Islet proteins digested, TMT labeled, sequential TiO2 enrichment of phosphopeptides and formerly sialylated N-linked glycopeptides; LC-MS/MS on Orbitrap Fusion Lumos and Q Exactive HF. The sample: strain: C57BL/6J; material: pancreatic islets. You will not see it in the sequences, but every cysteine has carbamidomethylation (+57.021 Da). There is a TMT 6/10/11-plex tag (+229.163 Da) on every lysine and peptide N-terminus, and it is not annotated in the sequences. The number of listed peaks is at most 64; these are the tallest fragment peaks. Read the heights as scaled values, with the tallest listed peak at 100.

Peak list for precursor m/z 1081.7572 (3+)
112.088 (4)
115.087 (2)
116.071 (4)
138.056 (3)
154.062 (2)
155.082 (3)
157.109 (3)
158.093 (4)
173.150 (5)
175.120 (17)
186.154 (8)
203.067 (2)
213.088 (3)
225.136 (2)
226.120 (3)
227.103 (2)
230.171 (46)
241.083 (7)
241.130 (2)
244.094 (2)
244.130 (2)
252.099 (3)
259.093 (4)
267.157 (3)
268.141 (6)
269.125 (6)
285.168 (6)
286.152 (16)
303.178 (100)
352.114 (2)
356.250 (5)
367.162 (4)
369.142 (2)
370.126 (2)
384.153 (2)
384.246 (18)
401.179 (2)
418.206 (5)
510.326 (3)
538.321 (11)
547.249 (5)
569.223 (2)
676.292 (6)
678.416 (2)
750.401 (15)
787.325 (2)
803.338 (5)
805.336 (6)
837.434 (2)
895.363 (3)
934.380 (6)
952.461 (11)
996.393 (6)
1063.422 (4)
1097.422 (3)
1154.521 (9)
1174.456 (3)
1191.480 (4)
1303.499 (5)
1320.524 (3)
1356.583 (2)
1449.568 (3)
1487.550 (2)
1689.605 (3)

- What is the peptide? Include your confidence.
  PGPGPDSDSDSDS[+79.9663]DREEQEEEEEDQR
Assignment confidence: very strong

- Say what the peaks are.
  303.18 is y2; 230.17 is intact tag; 384.25 is b2; 175.12 is y1; 286.15 is y2-NH3; 750.40 is b6; 538.32 is b4; 952.46 is b8; 1154.52 is b10; 241.08 is int. EE-H2O; 676.29 is y5; 285.17 is y2-H2O; 934.38 is y7; 996.39 is y16-H3PO4^2; 805.34 is y6; 1303.50 is y10-NH3; 547.25 is y4; 356.25 is a2; 803.34 is y12^2; 418.21 is y3; 158.09 is y1-NH3; 1063.42 is y8; 112.09 is imm(R-NH3); 367.16 is int. PGPD; 259.09 is int. EE; 1191.48 is y9; 1174.46 is y9-NH3; 155.08 is int. GP; 1320.52 is y10; 213.09 is int. PD; 1449.57 is y11; 510.33 is a4; 1097.42 is y18-H3PO4^2; 895.36 is y14-H3PO4^2; 157.11 is y1-H2O; 244.09 is int. DQ; 569.22 is int. PGPDSD; 401.18 is y3-NH3; 837.43 is b7; 203.07 is int. DS; 1356.58 is b12; 787.33 is y6-H2O